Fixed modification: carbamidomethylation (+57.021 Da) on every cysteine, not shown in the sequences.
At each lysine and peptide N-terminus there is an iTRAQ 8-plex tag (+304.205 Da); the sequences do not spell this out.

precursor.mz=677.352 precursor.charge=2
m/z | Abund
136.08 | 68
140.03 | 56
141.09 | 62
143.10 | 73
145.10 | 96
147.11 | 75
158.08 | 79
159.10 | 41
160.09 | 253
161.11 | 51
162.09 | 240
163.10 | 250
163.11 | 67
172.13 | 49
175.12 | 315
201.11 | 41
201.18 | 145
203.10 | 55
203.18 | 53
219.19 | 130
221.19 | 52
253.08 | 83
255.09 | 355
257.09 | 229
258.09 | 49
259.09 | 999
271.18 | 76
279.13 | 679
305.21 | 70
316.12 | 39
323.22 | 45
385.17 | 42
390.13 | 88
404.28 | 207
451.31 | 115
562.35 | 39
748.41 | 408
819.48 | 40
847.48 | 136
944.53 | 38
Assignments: 136.08: Y immonium, 279.13: y(2), 305.21: whole tag, 404.28: b(1), 562.35: b(3), 748.41: b(5), 819.48: a(6), 847.48: b(6), 944.53: b(7)
Potential peptides:
#1 VTGADVPMPY (prob. 99%)
Calculated mass: 1352.6953 Da; Matched intensity: 28%; Taxon: Homo sapiens

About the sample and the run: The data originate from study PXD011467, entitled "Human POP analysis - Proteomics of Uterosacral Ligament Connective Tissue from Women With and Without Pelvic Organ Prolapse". The sample was sourced from Homo sapiens. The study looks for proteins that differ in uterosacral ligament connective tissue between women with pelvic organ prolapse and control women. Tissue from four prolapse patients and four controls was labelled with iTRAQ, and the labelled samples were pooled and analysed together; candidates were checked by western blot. Experimental condition: material: uterosacral ligament connective tissue. Digested with trypsin. Spectra were acquired on Q Exactive.